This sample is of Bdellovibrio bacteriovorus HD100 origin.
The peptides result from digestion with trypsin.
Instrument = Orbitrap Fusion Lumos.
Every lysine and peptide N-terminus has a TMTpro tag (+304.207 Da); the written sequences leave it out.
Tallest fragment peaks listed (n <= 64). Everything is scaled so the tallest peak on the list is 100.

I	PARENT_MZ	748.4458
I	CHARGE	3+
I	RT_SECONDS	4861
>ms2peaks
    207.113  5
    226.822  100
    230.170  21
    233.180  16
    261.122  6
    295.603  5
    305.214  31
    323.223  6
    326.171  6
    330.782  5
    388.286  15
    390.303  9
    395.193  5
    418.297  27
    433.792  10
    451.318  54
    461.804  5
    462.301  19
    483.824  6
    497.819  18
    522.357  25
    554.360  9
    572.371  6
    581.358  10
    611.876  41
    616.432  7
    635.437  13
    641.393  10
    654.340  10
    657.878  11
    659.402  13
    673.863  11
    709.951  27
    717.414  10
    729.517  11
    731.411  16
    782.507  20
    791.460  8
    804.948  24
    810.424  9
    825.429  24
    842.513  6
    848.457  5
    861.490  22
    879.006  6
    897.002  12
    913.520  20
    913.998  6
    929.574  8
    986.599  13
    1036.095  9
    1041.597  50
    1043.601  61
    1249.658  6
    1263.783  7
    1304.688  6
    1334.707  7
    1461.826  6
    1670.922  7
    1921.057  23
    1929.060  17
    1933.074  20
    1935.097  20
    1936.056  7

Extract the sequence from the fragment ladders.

The precursor is at m/z 748.4458, its charge is 3+, and its neutral mass is 2242.316 Da.

y series, C-terminal end first, starting from the mass of water plus a proton (19.018):
y1 451.318: +432.300 = K(+304.21)
y2 522.357: +71.039 = A
y3 635.437: +113.080 = L/I
y4 782.507: +147.070 = F
y5 929.574: +147.067 = F
y6 986.599: +57.025 = G
From the last y ion to the intact peptide (MH+): 1256.72 = a gap, left open

b fragments, read from the N-terminus, starting with one proton (1.007):
b1 418.297: +417.290 = L/I with the terminal +304.21
b2 581.358: +163.061 = Y
b4 825.429: +244.071 = a gap consistent with D + E, or M(+15.99) + P
b ion 1461.826: +636.397 = a gap, left open

Given the precursor mass, the b ion at 825.429 and the y ion at 986.599 break bonds that are 432.30 apart: K(+304.21)

Partial sequence: LY<244.071>KGFFLAK. Read L as L or I.

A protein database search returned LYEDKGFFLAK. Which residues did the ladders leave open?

- ED: calculated 244.070, observed 244.071
Calculated mass 2242.318 Da; observed 2242.316 Da.

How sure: 99%
Annotation: {"305.214": "tag ion", "390.303": "a1", "418.297": "b1", "451.318": "y1", "522.357": "y2", "581.358": "b2", "635.437": "y3", "657.878": "b6++", "709.951": "y7++", "731.411": "b7++", "782.507": "y4", "804.948": "b8++", "825.429": "b4", "861.490": "b9++", "897.002": "b10++", "913.520": "y10++", "929.574": "y5", "986.599": "y6", "1461.826": "b7"}